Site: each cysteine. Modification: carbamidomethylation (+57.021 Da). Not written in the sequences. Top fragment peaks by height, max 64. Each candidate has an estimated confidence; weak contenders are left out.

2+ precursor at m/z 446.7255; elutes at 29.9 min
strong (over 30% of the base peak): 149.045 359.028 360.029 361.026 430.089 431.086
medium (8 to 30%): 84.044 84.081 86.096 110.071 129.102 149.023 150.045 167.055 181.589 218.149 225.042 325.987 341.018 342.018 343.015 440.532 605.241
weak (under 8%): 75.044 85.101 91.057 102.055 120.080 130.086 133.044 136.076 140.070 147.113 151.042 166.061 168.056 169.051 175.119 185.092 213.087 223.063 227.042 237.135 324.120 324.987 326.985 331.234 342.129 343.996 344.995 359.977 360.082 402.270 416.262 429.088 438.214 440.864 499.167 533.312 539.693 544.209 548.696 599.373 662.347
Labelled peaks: 84.044: immonium E-18 | 84.081: immonium K-17 | 86.096: immonium L/I | 102.055: a1 | 129.102: y1-18 | 130.086: y1-17 | 147.113: y1 | 213.087: b2-18 | 218.149: y2 | 331.234: y3 | 342.129: b3-18 | 402.270: y4 | 438.214: prec-17^2 | 533.312: y5 | 544.209: b5-18 | 662.347: y6
Proposed peptide: ETEMALAK (confidence 90%)
Elemental formula: C37H65N9O14S; Matched intensity: 14%; Cleavages seen: 6 of 7; Measured neutral mass: 891.436 Da; Order not fixed by the main ion series: E1-T2

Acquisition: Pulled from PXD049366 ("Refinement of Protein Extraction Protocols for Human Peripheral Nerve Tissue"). Sample organism: Homo sapiens. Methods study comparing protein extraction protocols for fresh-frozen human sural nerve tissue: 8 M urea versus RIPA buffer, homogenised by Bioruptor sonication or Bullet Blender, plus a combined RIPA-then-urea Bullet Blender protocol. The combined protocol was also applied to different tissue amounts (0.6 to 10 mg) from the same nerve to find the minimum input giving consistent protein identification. The digesting enzyme was trypsin. Note that the data were acquired on Orbitrap Eclipse with HCD fragmentation.